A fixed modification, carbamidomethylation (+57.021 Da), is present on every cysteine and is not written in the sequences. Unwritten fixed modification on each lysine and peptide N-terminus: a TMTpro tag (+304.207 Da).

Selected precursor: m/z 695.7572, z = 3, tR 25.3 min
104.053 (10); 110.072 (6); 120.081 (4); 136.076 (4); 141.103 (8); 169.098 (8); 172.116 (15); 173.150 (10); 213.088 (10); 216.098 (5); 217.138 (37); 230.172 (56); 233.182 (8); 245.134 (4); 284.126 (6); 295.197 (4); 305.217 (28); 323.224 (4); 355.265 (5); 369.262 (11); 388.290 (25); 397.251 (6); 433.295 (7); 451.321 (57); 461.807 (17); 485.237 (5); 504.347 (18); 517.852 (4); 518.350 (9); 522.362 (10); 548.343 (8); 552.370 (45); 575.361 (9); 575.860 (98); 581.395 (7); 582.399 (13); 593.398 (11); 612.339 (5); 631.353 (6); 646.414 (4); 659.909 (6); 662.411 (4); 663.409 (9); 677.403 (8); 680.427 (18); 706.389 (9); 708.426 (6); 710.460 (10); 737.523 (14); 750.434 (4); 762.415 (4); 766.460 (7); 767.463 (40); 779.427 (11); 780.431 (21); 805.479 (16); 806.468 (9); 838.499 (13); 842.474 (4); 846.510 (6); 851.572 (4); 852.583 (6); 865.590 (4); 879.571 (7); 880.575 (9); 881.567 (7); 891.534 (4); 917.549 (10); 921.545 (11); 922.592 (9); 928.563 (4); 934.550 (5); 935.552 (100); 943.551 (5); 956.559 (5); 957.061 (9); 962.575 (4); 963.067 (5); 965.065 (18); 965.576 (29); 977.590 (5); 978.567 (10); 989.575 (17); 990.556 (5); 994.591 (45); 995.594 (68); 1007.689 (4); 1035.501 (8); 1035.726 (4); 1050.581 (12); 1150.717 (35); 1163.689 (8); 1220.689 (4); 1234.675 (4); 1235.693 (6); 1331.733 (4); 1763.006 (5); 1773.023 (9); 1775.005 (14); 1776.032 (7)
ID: KQGLDPASQTK
Probability correct: 0.99
Next best: -
Modified residues: only the fixed ones
Monoisotopic mass: 2084.2411 Da
Precursor error: +4.1 ppm
Cleavages seen: 10 of 10
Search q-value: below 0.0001
Precursor neutral mass: 2084.250 Da
Stretches of unproven order: none
Explained peaks: {"284.126": "DPA internal", "305.217": "tag ion", "369.262": "b1(2+)", "433.295": "b2(2+)", "451.321": "y1", "461.807": "b3(2+)", "485.237": "PASQT internal", "518.350": "b4(2+)", "552.370": "y2", "575.860": "b5(2+)", "659.909": "b7(2+)", "662.411": "y3-H2O", "663.409": "y3-NH3", "680.427": "y3", "737.523": "b1", "750.434": "y4-NH3", "767.463": "y4", "838.499": "y5", "865.590": "b2", "917.549": "y6-H2O", "922.592": "b3", "935.552": "y6", "1050.581": "y7", "1150.717": "b5", "1220.689": "y9", "1331.733": "y10-NH3"}

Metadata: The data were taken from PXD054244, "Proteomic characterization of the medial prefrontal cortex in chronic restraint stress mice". Origin (species): Mus musculus. Experimental condition: material: medial prefrontal cortex. Proteolysis was carried out with trypsin. Acquisition instrument: Orbitrap Fusion Lumos.